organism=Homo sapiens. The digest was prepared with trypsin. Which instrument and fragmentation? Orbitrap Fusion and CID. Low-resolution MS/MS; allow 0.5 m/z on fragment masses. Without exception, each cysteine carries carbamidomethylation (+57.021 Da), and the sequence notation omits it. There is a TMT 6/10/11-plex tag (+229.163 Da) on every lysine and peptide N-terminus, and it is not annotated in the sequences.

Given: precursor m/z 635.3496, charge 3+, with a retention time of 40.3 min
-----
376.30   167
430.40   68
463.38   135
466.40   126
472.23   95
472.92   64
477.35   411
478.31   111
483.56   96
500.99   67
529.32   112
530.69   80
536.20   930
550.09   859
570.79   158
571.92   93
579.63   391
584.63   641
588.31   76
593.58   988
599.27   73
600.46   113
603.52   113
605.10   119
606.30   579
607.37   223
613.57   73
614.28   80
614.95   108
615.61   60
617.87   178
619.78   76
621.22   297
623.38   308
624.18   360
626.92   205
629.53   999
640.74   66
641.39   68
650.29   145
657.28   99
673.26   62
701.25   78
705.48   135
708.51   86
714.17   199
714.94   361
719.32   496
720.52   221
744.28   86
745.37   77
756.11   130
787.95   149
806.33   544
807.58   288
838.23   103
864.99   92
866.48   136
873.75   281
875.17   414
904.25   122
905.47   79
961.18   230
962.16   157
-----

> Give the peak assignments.
y1 (376.30); y2 (477.35); y3 (606.30); y4 (719.32); y5 (806.33); y7^2 (500.99); y9^2 (624.18); b2 (430.40); b3 (529.32); b4 (657.28); b5 (744.28); b6 (904.25); b8^2 (550.09); b9^2 (593.58); b11^2 (714.17); y3-H2O (588.31); b10-H2O^2 (640.74); b11-H2O^2 (705.48); y6^2 or b7-H2O^2 (472.23); p-H2O^3 (629.53); y2 M+1 (478.31); y3 M+1 (607.37); y4 M+1 (720.52)

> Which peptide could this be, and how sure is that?
  TVVQSCGHSLETK - high, 99%